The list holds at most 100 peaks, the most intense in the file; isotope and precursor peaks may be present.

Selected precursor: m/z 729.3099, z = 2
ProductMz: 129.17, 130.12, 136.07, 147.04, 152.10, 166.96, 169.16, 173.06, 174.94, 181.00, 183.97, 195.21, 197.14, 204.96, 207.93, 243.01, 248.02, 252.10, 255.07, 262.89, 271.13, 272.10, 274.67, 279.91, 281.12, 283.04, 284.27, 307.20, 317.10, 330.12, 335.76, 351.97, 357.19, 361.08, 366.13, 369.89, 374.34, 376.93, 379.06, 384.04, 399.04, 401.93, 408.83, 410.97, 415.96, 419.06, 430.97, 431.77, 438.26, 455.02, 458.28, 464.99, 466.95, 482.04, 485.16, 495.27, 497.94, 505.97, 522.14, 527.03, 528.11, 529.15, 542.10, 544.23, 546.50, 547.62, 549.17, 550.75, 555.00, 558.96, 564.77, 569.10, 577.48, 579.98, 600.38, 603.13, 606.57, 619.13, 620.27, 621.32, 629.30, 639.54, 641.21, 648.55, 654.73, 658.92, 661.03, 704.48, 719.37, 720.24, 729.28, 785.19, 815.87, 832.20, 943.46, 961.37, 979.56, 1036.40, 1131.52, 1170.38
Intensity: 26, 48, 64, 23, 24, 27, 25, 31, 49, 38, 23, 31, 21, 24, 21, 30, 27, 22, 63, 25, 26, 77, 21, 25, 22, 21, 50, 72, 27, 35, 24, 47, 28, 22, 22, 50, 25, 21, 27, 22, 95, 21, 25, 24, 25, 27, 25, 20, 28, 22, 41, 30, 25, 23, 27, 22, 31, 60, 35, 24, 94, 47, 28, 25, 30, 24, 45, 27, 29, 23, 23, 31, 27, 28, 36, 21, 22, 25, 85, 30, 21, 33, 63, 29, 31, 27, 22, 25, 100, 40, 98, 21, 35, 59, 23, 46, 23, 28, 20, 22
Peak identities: y1 174.94, b3-H3PO4 252.10, y2 272.10, b4-H3PO4 399.04, y3 419.06, y4 505.97, b5-H3PO4 528.11, y5-NH3 603.13, y5 620.27, y5 M+1 621.32, b6-H3PO4 641.21, y6 719.37, y7 832.20, y8 961.37
Candidate: [Ammonia-loss]-QAS[Phospho]M[Oxidation]ELVNSFPR
Reliability: 99%
PTMs: ammonia loss on the N-terminus, phosphorylation on S3 and oxidation on M4 | Elemental formula: C59H93N16O23PS | Mass error: -0.4 ppm | Share of listed intensity explained: 24% | Backbone bonds with an ion: 8 of 11

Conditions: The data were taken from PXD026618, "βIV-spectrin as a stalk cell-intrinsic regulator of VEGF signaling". Source species: Mus musculus. Cell lysates in-gel digested with trypsin or in-solution digested with sequential TiO2/Fe-NTA phosphopeptide enrichment (n=3 per group); nanoLC-ESI-MS/MS positive mode on Orbitrap Fusion Lumos; Mascot/Scaffold search, Progenesis label-free quantification. Sample conditions: material: endothelial cells; extract: phosphopeptide enrichment, TiO2. For these measurements the instrument was Orbitrap Fusion Lumos. Low-resolution MS/MS; allow 0.5 m/z on fragment masses.